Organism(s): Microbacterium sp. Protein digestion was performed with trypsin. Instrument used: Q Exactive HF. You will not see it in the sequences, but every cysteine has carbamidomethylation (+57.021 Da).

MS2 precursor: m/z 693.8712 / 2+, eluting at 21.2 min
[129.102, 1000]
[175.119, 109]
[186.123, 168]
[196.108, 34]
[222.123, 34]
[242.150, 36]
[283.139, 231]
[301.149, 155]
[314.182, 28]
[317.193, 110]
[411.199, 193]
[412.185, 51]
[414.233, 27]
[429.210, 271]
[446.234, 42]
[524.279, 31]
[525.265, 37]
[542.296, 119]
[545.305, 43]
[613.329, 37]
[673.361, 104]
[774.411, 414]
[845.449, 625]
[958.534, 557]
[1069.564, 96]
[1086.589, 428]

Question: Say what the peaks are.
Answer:
175.119  y(1)
317.193  y(3)
446.234  y(4)
545.305  y(5)
673.361  y(6)
774.411  y(7)
845.449  y(8)
958.534  y(9)
1086.589  y(10)
301.149  b(3)
429.210  b(4)
542.296  b(5)
613.329  b(6)
1069.564  y(10)-NH3
283.139  b(3)-H2O
411.199  b(4)-H2O
412.185  b(4)-NH3
524.279  b(5)-H2O
525.265  b(5)-NH3
186.123  int. GK
242.150  int. QL
314.182  int. GKQ
414.233  int. QLAT

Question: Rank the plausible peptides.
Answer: DGKQLATQVEAAR, very strong